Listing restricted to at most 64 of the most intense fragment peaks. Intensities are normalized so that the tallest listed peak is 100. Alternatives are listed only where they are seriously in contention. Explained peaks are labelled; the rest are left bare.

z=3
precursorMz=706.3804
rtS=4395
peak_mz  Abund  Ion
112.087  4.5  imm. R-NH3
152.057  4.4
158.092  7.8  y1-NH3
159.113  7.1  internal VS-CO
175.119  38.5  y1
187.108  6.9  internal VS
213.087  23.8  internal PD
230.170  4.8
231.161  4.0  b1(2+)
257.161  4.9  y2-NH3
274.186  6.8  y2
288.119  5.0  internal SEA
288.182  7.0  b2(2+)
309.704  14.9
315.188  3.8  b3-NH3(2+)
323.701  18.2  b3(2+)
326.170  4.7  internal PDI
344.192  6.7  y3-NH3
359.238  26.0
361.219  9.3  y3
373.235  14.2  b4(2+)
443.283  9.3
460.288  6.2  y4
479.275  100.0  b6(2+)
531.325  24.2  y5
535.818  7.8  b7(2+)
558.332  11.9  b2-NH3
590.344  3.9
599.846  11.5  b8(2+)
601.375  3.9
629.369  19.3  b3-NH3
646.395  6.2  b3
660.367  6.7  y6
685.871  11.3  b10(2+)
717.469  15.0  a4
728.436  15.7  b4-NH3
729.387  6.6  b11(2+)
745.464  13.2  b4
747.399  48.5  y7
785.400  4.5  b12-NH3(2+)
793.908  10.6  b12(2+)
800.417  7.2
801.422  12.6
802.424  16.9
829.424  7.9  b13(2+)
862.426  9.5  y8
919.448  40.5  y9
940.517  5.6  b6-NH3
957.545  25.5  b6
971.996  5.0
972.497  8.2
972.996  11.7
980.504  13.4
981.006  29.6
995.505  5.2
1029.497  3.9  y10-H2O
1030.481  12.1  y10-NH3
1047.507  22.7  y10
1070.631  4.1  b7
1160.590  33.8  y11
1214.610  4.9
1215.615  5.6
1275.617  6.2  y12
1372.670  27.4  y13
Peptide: [+304.2071]-RNAVPDIQGDSEAVSVR - very high, 99%
Modified residues: a TMTpro tag on the N-terminus | Chemical formula: C82[13C]7H150N26[15N]2O31 | Calculated monoisotopic mass: 2116.1197 Da | Error: -0.2 ppm | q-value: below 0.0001 | Source protein: cAMP-dependent protein kinase inhibitor gamma (PKIG, Q9Y2B9) | Protein's organism: Homo sapiens | Measured neutral mass: 2116.119 Da | Residues whose order the peaks leave open: none

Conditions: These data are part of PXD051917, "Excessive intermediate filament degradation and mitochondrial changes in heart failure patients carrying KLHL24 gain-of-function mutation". The material is from Homo sapiens. Digestion was done with trypsin. Run on Orbitrap Exploris 480, fragmented with HCD.